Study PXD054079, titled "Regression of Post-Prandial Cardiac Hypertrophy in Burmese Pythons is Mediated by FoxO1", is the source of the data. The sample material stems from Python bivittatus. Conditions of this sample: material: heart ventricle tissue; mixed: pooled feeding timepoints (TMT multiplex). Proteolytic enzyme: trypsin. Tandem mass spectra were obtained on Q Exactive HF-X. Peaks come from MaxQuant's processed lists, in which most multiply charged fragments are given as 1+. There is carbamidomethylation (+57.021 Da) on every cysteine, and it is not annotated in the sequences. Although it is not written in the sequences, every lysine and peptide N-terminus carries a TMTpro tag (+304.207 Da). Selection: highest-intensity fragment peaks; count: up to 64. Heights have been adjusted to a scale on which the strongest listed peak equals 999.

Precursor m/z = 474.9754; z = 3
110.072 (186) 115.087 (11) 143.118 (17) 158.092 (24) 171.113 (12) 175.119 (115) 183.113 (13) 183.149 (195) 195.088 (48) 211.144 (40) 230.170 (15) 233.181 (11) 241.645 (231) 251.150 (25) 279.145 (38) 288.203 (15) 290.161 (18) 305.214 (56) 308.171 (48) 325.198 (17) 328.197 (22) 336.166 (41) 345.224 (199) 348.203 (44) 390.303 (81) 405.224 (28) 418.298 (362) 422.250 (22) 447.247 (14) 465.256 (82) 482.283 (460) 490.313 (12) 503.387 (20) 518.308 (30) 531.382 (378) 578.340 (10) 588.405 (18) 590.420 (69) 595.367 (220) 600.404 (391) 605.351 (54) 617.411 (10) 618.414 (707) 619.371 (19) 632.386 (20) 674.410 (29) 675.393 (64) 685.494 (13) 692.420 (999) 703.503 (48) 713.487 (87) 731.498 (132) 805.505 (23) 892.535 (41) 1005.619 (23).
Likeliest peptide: LLSIPIHGIR (firm)
Modified residues: only the fixed ones
Molecular formula: C60[13C]7H116N16[15N]2O15
Intensity explained: 94%
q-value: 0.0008
Organism: Python bivittatus
Order not shown by the fragments: none
Fragment assignments: {"y(1)+": 175.119, "y(2)+": 288.203, "y(3)+": 345.224, "y(4)+": 482.283, "y(4)++": 241.645, "y(5)+": 595.367, "y(6)+": 692.420, "y(7)+": 805.505, "y(8)+": 892.535, "y(9)+": 1005.619, "b(1)+": 418.298, "b(2)+": 531.382, "b(3)+": 618.414, "b(4)+": 731.498, "y(1)-NH3+": 158.092, "y(3)-NH3+": 328.197, "y(4)-NH3+": 465.256, "y(5)-NH3+": 578.340, "y(6)-NH3+": 675.393, "b(3)-H2O+": 600.404, "b(4)-H2O+": 713.487, "a(1)+": 390.303, "a(2)+": 503.387, "a(3)+": 590.420, "a(4)+": 703.503, "internal-GI-CO": 143.118, "internal-GI": 171.113, "internal-IP-CO": 183.149, "internal-HG": 195.088, "internal-IP": 211.144, "internal-IH": 251.150, "internal-IHG": 308.171, "internal-PIH": 348.203, "internal-PIHG": 405.224, "internal-PIHGI": 518.308, "imm H": 110.072, "whole tag": 305.214}